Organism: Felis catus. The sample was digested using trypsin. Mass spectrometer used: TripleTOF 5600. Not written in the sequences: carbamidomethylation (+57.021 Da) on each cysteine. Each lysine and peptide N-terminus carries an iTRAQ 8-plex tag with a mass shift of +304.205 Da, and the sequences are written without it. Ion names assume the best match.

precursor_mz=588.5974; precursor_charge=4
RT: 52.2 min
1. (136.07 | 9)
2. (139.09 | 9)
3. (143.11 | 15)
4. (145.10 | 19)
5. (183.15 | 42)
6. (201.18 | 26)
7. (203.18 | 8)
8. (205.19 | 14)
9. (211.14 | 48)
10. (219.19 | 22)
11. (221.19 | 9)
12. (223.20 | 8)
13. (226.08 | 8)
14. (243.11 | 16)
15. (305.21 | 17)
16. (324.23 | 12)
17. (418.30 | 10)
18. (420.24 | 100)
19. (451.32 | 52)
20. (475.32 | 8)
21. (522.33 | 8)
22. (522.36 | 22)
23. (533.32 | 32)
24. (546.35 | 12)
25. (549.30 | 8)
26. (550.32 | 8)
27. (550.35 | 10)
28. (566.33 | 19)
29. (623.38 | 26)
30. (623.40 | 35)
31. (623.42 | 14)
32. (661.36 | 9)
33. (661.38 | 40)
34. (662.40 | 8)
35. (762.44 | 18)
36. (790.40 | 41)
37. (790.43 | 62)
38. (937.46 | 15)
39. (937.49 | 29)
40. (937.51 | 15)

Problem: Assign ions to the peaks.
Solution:
- y1, 451.32
- y2, 522.36
- y3, 623.40
- y7++, 546.35
- b1, 420.24
- b2, 533.32
- b3, 661.38
- b4, 790.43
- b5, 937.49
- int(IP-CO), 183.15
- int(IP), 211.14
- int(NQ), 243.11
- int(IPL), 324.23
- int(PLINQ), 566.33

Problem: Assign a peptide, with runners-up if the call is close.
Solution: DLQEFIPLINQITAK (0.99)

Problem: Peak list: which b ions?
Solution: b1, b2, b3, b4 and b5.

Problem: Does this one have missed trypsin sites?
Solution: No.

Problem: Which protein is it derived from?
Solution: Exportin-T (XPOT, A0ABI7XVN6), residues 738 to 752.

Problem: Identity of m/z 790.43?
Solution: m/z 790.43 = b4; the first 4 residues (DLQE), charge 1+.